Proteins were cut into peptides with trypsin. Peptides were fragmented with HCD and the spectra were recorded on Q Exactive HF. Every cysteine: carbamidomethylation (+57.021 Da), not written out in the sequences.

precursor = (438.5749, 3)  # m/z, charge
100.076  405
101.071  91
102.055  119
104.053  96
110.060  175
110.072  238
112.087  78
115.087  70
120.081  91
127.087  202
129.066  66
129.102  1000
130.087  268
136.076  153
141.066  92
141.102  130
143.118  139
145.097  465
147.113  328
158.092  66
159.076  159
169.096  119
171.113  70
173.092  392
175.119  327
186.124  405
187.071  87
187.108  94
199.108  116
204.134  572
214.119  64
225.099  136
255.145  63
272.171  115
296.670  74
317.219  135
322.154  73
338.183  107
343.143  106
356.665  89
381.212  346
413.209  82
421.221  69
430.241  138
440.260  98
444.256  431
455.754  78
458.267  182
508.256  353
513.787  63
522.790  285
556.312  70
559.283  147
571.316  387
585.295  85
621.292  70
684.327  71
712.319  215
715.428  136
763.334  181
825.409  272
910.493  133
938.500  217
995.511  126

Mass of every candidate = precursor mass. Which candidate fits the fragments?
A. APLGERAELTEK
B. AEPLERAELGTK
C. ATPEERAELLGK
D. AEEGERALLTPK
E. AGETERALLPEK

C - ATPEERAELLGK. Matched b and y fragment ions: 2 for A, 1 for B, 8 for C, 1 for D and 3 for E.

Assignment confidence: almost certain, 99%
Ion assignments: 102.06 -> Imm-E | 112.09 -> Imm-R-NH3 | 129.10 -> y1-H2O | 130.09 -> y1-NH3 | 145.10 -> a2 | 147.11 -> y1 | 173.09 -> b2 | 186.12 -> y2-H2O | 187.11 -> y2-NH3 | 204.13 -> y2 | 317.22 -> y3 | 381.21 -> y10+++ | 458.27 -> y8++ | 513.79 -> y9-H2O++ | 522.79 -> y9++ | 571.32 -> y10++ | 684.33 -> b6